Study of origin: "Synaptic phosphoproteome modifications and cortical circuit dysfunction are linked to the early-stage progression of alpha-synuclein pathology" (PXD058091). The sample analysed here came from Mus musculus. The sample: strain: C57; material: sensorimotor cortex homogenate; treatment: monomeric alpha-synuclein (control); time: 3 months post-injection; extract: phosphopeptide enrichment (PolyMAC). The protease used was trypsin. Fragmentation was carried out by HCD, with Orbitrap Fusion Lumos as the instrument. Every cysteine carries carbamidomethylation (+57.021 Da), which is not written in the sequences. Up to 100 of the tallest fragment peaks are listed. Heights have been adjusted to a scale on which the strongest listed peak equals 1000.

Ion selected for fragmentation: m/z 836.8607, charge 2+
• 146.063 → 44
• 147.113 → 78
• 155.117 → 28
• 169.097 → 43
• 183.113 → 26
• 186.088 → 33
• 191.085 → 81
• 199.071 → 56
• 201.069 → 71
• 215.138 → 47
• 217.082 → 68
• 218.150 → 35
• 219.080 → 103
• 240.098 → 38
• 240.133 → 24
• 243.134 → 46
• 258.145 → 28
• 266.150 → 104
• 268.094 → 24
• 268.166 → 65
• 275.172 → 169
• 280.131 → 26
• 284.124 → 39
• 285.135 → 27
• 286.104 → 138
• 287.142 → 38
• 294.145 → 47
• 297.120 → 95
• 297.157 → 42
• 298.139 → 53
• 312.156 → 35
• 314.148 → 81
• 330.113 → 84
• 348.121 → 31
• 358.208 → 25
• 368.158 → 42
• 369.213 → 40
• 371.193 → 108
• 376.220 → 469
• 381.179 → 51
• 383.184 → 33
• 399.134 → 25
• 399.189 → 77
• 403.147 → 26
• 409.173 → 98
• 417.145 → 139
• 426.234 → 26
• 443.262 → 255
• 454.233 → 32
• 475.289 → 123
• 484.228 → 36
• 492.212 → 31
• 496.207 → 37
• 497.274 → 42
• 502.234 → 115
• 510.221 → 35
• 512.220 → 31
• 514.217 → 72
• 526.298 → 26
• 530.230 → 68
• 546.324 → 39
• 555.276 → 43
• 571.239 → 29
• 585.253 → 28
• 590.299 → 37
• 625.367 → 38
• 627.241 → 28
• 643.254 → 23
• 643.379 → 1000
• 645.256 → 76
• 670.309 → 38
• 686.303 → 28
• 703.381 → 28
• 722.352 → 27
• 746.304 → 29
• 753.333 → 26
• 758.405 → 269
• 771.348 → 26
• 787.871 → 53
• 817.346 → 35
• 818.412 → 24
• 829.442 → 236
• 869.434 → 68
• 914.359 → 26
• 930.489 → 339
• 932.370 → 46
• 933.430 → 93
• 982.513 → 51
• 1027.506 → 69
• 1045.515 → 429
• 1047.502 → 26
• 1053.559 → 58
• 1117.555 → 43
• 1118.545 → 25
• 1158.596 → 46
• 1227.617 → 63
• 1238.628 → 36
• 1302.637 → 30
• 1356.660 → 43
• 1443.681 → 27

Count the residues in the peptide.
Peptide length = 16 residues.

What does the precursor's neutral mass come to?
Neutral mass = 2 × (m/z − 1.00728) = 1671.707 Da.

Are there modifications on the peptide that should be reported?
Yes. On the peptide: phosphorylation on S4.

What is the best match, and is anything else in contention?
MSES(ph)LDTADPAVTGAK (near certain, 99%)

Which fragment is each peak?
147.113 [y_1]; 169.097 [int(PA)]; 191.085 [a_2]; 199.071 [int(SE-18)]; 201.069 [b_2-18]; 217.082 [int(SE)]; 218.150 [y_2]; 219.080 [b_2]; 258.145 [y_3-17]; 268.166 [int(PAV)]; 275.172 [y_3]; 284.124 [int(ADP)]; 330.113 [b_3-18]; 348.121 [b_3]; 358.208 [y_4-18]; 369.213 [int(PAVT)]; 371.193 [y_8-17^2]; 376.220 [y_4]; 403.147 [int(DTAD)]; 417.145 [b_4-98]; 426.234 [int(PAVTG)]; 475.289 [y_5]; 497.274 [int(PAVTGA)]; 530.230 [b_5-98]; 546.324 [y_6]; 625.367 [y_7-18]; 643.379 [y_7]; 645.256 [b_6-98]; 722.352 [y_15-98^2]; 746.304 [b_7-98]; 758.405 [y_8]; 771.348 [y_15^2]; 787.871 [prec-98^2]; 817.346 [b_8-98]; 829.442 [y_9]; 930.489 [y_10]; 932.370 [b_9-98]; 1027.506 [y_11-18]; 1045.515 [y_11]; 1158.596 [y_12]; 1227.617 [y_13-98]; 1356.660 [y_14-98]
Probably co-isolated: LEQGQAIDDLM(ox)PAQK, charge 2, m/z 836.92; its peaks: 243.134 [b_2]; 443.262 [y_4]; 590.299 [y_5]; 703.381 [y_6]; 818.412 [y_7]; 933.430 [y_8]; 1117.555 [y_10]; 1302.637 [y_12]